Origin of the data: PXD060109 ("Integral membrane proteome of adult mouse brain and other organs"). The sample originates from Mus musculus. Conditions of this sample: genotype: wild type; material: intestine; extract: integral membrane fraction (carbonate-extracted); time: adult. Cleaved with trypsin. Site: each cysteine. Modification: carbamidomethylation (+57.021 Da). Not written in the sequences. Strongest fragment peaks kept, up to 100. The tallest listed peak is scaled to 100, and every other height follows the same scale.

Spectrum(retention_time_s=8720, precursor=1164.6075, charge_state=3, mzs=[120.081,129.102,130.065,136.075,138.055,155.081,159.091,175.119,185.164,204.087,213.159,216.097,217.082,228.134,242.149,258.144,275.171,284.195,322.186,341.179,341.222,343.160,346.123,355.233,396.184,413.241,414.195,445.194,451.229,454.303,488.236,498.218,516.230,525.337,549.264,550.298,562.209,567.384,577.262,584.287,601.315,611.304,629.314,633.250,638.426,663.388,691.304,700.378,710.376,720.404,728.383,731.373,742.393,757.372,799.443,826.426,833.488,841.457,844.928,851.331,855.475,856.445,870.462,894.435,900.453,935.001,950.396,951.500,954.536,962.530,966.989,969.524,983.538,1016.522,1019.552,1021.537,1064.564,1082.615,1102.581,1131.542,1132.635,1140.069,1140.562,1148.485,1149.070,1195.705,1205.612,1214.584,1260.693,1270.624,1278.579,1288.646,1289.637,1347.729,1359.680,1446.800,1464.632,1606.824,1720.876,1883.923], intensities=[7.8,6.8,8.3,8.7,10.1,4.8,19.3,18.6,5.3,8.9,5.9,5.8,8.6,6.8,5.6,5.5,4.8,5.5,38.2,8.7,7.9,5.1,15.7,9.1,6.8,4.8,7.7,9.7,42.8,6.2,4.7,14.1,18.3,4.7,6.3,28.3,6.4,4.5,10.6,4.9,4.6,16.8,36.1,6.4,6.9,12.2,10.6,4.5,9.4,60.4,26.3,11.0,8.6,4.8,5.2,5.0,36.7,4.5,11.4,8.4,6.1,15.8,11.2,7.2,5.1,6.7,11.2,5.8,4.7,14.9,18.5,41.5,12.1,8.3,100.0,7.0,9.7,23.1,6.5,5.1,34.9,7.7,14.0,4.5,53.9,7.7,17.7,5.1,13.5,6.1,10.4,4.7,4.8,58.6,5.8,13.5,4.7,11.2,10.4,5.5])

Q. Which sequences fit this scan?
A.
1. SEEVALVQLLLPTGSAYNCVSQLGELGLVEFR [almost certain, 99%]

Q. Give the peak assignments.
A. 175.119 = y(1), 322.186 = y(2), 451.229 = y(3), 550.298 = y(4), 663.388 = y(5), 720.404 = y(6), 833.488 = y(7), 962.530 = y(8), 1019.552 = y(9), 1132.635 = y(10), 1260.693 = y(11), 1347.729 = y(12), 1446.800 = y(13), 1606.824 = y(14), 1720.876 = y(15), 1883.923 = y(16), 1149.070 = y(21)++, 1205.612 = y(22)++, 217.082 = b(2), 346.123 = b(3), 445.194 = b(4), 516.230 = b(5), 629.314 = b(6), 728.383 = b(7), 856.445 = b(8), 969.524 = b(9), 1082.615 = b(10), 1195.705 = b(11), 1140.069 = y(21)-H2O++, 1140.562 = y(21)-NH3++, 498.218 = b(5)-H2O, 611.304 = b(6)-H2O, 710.376 = b(7)-H2O, 488.236 = a(5), 601.315 = a(6), 185.164 = int. LV-CO, 213.159 = int. LV, 216.097 = int. SQ, 228.134 = int. VQ, 242.149 = int. QL, 284.195 = int. VAL, 343.160 = int. PTGS, 355.233 = int. QLL, 413.241 = int. EVAL, 414.195 = int. PTGSA, 454.303 = int. LVQL, 577.262 = int. PTGSAY, 120.081 = imm F, 136.075 = imm Y